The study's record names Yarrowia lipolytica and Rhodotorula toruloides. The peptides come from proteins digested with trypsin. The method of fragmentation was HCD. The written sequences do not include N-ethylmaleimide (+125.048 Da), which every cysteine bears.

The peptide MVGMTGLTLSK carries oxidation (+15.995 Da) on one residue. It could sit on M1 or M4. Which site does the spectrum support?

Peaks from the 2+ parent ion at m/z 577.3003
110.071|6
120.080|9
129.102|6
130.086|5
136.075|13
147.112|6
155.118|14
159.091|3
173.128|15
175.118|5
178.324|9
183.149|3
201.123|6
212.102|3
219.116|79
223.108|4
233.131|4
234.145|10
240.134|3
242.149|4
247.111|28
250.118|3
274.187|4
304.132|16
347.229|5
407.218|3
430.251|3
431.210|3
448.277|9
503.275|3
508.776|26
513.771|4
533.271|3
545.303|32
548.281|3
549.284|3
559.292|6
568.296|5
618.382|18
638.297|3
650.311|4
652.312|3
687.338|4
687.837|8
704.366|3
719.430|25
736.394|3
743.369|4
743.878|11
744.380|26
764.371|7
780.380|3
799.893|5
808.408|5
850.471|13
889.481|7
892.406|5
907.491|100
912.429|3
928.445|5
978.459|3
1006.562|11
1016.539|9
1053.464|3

The modification must be on M1, not on M4, to fit b2 at 247.111, b3 at 304.132 and y9 at 907.491. Assigned site M1: M[Oxidation]VGMTGLTLSK.

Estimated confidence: 0.99
Annotation: 147.112 (y1) | 234.145 (y2) | 347.229 (y3) | 448.277 (y4) | 618.382 (y6) | 719.430 (y7) | 850.471 (y8) | 907.491 (y9) | 1006.562 (y10) | 247.111 (b2) | 304.132 (b3) | 129.102 (y1-H2O) | 130.086 (y1-NH3) | 889.481 (y9-H2O) | 240.134 (b3-CH4SO) | 219.116 (a2) | 545.303 (parent-CH4SO++) | 568.296 (parent-H2O++) | 173.128 (LS-CO internal) | 201.123 (LS internal)